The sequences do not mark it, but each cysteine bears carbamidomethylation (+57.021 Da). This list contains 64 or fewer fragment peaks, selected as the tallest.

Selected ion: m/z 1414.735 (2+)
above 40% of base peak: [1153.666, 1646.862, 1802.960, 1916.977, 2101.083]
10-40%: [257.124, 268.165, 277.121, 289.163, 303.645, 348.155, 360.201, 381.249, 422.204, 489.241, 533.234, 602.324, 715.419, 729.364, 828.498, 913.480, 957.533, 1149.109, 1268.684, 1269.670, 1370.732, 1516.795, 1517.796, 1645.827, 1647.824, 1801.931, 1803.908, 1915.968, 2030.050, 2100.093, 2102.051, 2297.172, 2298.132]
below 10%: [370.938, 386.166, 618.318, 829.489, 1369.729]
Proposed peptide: FEAGQPVALNGVEFTDPVELLLEANR
Certainty: confident
Also possible: none close
PTMs: none; Elemental formula: C127H198N32O41; Intensity explained: 55%; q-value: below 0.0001; Protein: Argininosuccinate synthase (argG, A0AAQ0JMH3); Location: 241-266; Order not fixed by the main ion series: F1-E2, G4-Q5, P6-V7, A8-L9, G11-V12, P17-V18, N25-R26
Ions assigned: 257.124 -> internal AGQ; 268.165 -> internal PVA; 277.121 -> b2; 289.163 -> y2; 348.155 -> b3; 360.201 -> y3; 381.249 -> internal PVAL; 386.166 -> internal EAGQ; 489.241 -> y4; 533.234 -> b5; 602.324 -> y5; 715.419 -> y6; 729.364 -> b7; 828.498 -> y7; 913.480 -> b9; 957.533 -> y8; 1153.666 -> y10; 1268.684 -> y11; 1369.729 -> y12; 1370.732 -> y12 M+1; 1516.795 -> y13; 1645.827 -> y14; 1801.931 -> y16; 1915.968 -> y17; 2100.093 -> y19

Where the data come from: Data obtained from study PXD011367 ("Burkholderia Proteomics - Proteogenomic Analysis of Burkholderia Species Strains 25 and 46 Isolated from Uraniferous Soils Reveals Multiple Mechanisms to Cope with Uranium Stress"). Sample organism: Burkholderia sp. H5.7(2011). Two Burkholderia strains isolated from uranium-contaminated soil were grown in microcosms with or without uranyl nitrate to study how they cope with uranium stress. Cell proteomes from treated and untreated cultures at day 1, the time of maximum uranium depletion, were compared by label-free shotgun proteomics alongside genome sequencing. The sample: strain: SRS-46; genome: SAMN08567954; material: cells; treatment: untreated (no uranium); dose: 0 µM uranium; time: 1 day; medium: 4 M medium with 0.04% yeast extract. The peptides result from digestion with trypsin. The instrument used was Q Exactive.